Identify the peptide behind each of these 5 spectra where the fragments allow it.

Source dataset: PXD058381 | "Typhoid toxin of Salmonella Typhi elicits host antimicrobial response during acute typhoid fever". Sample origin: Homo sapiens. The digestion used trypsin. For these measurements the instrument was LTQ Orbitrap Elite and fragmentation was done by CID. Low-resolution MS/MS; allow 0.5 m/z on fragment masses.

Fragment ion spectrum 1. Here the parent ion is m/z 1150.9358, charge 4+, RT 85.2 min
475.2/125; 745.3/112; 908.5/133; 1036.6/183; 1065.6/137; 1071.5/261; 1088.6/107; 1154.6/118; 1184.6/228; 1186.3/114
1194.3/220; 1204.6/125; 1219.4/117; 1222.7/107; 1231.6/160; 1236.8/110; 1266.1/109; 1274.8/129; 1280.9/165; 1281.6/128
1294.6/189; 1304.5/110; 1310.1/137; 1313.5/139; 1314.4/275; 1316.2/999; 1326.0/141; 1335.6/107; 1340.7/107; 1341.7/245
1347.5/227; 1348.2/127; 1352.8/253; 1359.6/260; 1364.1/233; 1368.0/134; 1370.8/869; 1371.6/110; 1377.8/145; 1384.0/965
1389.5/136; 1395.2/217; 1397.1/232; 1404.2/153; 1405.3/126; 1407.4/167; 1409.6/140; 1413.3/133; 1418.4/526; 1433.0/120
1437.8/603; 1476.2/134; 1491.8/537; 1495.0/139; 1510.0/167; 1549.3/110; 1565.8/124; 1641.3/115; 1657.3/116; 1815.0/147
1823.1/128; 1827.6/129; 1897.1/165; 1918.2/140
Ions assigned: {"y4": 475.2, "b7": 745.3, "y26 3+": 1036.6, "y9-NH3": 1071.5, "y9": 1088.6, "b11-NH3": 1219.4, "b21-H2O 2+": 1222.7, "b21 2+": 1231.6, "y22 2+": 1304.5, "b12-H2O or b34 3+": 1347.5, "b23 2+": 1368.0, "b31 2+": 1815.0}
Assignment: [-17.0265]-QSGSEC[+57.0215]IC[+57.0215]M[+15.9949]SPEEDC[+57.0215]SHHSEDLC[+57.0215]VFDTDSNDYFTSPAC[+57.0215]K (prob. 90%)
Calculated mass: 4599.7124 Da | Share of listed intensity explained: 13% | Bonds covered: 8 of 38 | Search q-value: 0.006 | Protein match: Complement component C6 (C6, P13671) | Residues: 779-817 | Protein's organism: Homo sapiens | Stretches of unproven order: Q1-I7, C8-E13, D14-H17, H18-D21, L22-C23, V24-N30, Y32-S35, P36-K39

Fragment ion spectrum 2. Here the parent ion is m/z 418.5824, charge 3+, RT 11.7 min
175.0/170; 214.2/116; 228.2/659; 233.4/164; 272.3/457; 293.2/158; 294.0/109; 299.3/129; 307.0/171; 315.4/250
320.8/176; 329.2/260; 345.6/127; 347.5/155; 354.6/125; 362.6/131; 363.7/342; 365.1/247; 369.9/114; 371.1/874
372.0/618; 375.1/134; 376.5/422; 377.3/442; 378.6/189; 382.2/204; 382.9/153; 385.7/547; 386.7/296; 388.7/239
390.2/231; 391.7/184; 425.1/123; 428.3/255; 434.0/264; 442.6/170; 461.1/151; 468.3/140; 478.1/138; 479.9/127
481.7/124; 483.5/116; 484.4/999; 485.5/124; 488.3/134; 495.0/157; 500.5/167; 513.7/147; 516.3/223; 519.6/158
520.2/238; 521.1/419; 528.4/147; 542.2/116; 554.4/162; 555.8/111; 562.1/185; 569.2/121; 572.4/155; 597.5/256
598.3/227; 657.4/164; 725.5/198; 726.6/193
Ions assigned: {"y1": 175.0, "y7 2+": 329.2, "b3 or b7 2+": 371.1, "y8 2+": 385.7, "y9 2+": 442.6, "b4": 484.4, "b4 isotope": 485.5, "b5": 597.5, "y7": 657.4}
Assignment: QKNLLGSGPALR (prob. 85%); other (prob. 15%)
Calculated mass: 1252.7252 Da | Share of listed intensity explained: 24% | Bonds covered: 4 of 11 | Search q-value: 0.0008 | Protein match: Zinc finger MYM-type protein 6 (ZMYM6, O95789) | Residues: 1296-1307 | Protein's organism: Homo sapiens | Stretches of unproven order: Q1-N3, G6-L11

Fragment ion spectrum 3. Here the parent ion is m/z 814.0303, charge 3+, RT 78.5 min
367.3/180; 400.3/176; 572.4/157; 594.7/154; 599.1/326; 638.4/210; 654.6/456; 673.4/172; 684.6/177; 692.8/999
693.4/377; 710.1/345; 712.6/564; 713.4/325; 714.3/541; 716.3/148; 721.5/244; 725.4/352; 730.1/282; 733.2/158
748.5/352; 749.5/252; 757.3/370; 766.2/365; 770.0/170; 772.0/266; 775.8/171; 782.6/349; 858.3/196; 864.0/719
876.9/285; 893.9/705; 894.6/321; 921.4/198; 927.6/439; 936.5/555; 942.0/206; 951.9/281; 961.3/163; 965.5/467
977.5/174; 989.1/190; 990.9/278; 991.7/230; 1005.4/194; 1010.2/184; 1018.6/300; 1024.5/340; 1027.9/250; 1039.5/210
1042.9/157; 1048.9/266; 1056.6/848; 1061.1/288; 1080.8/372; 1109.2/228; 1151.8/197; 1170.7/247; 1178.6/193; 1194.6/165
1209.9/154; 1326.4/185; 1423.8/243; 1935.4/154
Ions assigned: {"y4": 599.1, "b6": 654.6, "y11 2+": 692.8, "y5": 714.3, "b13-H2O 2+ or y12-H2O 2+": 748.5, "y12 2+ or b13 2+": 757.3, "b15 2+": 864.0, "y14 2+": 893.9, "b16 2+": 921.4, "y7 or b8": 927.6, "b9": 1056.6}
Assignment: WSSPPVC[+57.0215]LEPC[+57.0215]TVNVDYM[+15.9949]NR (prob. 90%)
Calculated mass: 2439.0657 Da | Share of listed intensity explained: 31% | Bonds covered: 4 of 19 | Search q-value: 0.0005 | Protein match: Coagulation factor XIII B chain (F13B, P05160) | Residues: 444-463 | Protein's organism: Homo sapiens | Stretches of unproven order: W1-V6, C7-E9, P10-V15, Y17-R20

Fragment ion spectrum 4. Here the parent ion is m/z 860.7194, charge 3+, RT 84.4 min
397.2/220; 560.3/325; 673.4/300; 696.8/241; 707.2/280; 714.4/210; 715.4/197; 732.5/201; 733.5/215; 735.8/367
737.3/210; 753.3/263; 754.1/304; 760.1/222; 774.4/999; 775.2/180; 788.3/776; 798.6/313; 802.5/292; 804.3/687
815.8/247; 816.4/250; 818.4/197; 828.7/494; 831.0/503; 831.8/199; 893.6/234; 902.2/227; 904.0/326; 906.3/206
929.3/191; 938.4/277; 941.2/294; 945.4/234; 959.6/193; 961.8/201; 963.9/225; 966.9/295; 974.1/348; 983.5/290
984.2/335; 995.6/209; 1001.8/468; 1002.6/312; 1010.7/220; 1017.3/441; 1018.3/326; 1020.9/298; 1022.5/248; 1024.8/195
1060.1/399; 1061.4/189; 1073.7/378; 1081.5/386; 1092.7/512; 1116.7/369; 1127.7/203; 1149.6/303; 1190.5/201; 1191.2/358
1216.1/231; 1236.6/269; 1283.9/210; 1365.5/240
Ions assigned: {"y3": 397.2, "y4": 560.3, "y5": 673.4, "y12 2+": 737.3, "y6": 774.4, "y6 isotope": 775.2, "b16 2+": 904.0, "y15 2+": 941.2, "b17-H2O 2+": 945.4, "y8": 1001.8, "y8 isotope": 1002.6, "b19 2+": 1092.7, "y9": 1116.7, "y20 2+": 1190.5, "b11": 1236.6, "b12": 1365.5}
Assignment: SLPGESEEM[+15.9949]MEEVDQVTLYSYK (prob. 80%); SLPGESEEMM[+15.9949]EEVDQVTLYSYK (prob. 15%)
Protein match: Inter-alpha-trypsin inhibitor heavy chain H2 (ITIH2, P19823) | Residues: 55-76 | Protein's organism: Homo sapiens

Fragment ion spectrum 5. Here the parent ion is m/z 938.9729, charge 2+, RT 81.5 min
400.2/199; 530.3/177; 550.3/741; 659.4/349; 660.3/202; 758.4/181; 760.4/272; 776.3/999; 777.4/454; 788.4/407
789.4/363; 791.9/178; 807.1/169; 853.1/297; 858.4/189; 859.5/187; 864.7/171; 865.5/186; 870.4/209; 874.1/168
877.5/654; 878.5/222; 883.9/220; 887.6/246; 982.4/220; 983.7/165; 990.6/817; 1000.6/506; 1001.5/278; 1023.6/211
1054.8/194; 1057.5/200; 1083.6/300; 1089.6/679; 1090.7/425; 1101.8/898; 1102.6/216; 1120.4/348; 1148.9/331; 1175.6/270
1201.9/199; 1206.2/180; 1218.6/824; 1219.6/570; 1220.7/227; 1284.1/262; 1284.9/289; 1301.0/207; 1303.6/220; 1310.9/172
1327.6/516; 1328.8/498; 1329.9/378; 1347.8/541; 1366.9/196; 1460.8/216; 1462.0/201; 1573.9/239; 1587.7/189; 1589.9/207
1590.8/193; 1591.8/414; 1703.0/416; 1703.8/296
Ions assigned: {"b3-NH3": 400.2, "b4": 530.3, "y4": 550.3, "b5": 659.4, "y6-H2O": 758.4, "a6": 760.4, "y6": 776.3, "y6 isotope": 777.4, "b6": 788.4, "y14-H2O 2+": 864.7, "b7-NH3": 870.4, "y7": 877.5, "y7 isotope": 878.5, "b7": 887.6, "y8": 990.6, "b8": 1000.6, "b8 isotope": 1001.5, "b9-H2O": 1083.6, "y9": 1089.6, "y9 isotope": 1090.7, "b9": 1101.8, "b9 isotope": 1102.6, "y10": 1218.6, "y10 isotope": 1219.6, "b11": 1327.6, "b11 isotope": 1328.8, "y11": 1347.8, "y12": 1460.8, "y12 isotope": 1462.0, "y13": 1589.9, "y13 isotope": 1590.8, "b14": 1703.0, "b14 isotope": 1703.8}
Assignment: MREIEEVLTPEMLMR (prob. 99%)
Calculated mass: 1875.9257 Da | Share of listed intensity explained: 66% | Bonds covered: 10 of 14 | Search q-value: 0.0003 | Protein match: Kallistatin (SERPINA4, P29622) | Residues: 286-300 | Protein's organism: Homo sapiens | Stretches of unproven order: M1-R2, P10-E11, M12-M14